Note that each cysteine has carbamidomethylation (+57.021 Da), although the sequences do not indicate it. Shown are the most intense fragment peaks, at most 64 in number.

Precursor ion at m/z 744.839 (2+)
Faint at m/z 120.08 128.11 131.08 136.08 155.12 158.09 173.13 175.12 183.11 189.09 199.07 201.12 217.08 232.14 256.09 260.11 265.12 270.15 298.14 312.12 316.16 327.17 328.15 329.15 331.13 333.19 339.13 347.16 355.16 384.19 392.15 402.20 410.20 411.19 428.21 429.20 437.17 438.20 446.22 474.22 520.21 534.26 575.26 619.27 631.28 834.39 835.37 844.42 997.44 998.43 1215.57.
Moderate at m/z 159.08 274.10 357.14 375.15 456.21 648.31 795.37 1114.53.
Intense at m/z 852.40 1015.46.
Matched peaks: immonium F 120.08, a2 131.08, immonium Y 136.08, y1-NH3 158.09, b2 159.08, int. TV-CO 173.13, y1 175.12, int. TV-H2O 183.11, int. DT-CO 189.09, int. DT-H2O 199.07, int. TV 201.12, int. DT 217.08, y2 232.14, b3-H2O 256.09, b3 274.10, y3 333.19, a4 347.16, b4-H2O 357.14, b4 375.15, a5 446.22, b5-H2O 456.21, b5 474.22, y5 534.26, b6-H2O 619.27, y6-NH3 631.28, y6 648.31, y7 795.37, y8-H2O 834.39, y8-NH3 835.37, y8 852.40, y9-H2O 997.44, y9-NH3 998.43, y9 1015.46, y10 1114.53, y11 1215.57
Candidates, best first:
1. TGDTVYGFNSNTGR (prob. 0.99)
Chemical formula: C62H93N19O24
Bond coverage: 11 of 13
Neutral mass: 1487.663 Da
Residues the ladder does not order: T1-G2, S10-N11

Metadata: For digestion, trypsin was used. Measured on Q Exactive HF (HCD).